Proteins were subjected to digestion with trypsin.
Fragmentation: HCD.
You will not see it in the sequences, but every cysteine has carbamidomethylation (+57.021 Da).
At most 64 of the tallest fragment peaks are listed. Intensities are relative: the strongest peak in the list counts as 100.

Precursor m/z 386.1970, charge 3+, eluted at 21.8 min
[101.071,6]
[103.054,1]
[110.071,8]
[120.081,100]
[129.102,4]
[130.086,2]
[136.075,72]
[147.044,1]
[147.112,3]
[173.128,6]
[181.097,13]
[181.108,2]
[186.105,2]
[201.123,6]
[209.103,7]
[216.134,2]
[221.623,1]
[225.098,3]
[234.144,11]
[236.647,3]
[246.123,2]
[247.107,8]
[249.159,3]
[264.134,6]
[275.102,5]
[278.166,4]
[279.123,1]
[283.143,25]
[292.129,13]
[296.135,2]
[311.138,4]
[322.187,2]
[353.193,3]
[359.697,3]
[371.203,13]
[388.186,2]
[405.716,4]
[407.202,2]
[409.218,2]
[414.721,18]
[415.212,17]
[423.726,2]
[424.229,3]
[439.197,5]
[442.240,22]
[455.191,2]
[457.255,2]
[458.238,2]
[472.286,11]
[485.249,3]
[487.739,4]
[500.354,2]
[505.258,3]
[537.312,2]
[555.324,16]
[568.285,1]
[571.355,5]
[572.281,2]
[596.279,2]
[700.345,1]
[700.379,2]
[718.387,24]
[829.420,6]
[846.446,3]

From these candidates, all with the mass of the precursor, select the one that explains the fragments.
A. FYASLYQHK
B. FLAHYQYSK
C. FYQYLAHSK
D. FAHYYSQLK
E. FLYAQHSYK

Choice C (FYQYLAHSK). Ion matches (b and y): 5 for A, 3 for B, 15 for C, 2 for D and 3 for E.

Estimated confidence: 99%
Ions assigned:
immonium Q	101.071
immonium H	110.071
immonium F	120.081
y1-H2O	129.102
y1-NH3	130.086
immonium Y	136.075
y1	147.112
AH-CO internal	181.108
y3 2+	186.105
AH internal	209.103
y2-H2O	216.134
y4 2+	221.623
HS internal	225.098
y2	234.144
YQ-CO internal	264.134
y5 2+	278.166
a2	283.143
YQ internal	292.129
AHS internal	296.135
b2	311.138
LAH internal	322.187
y3-H2O	353.193
y6 2+	359.697
y3	371.203
LAHS internal	409.218
y7-H2O 2+	414.721
y7-NH3 2+	415.212
y7 2+	423.726
y4-H2O	424.229
b3	439.197
y4	442.240
YQY internal	455.191
YLAH internal	485.249
y8 2+	505.258
y5-H2O	537.312
y5	555.324
y6-H2O	700.379
y6	718.387
y7-NH3	829.420
y7	846.446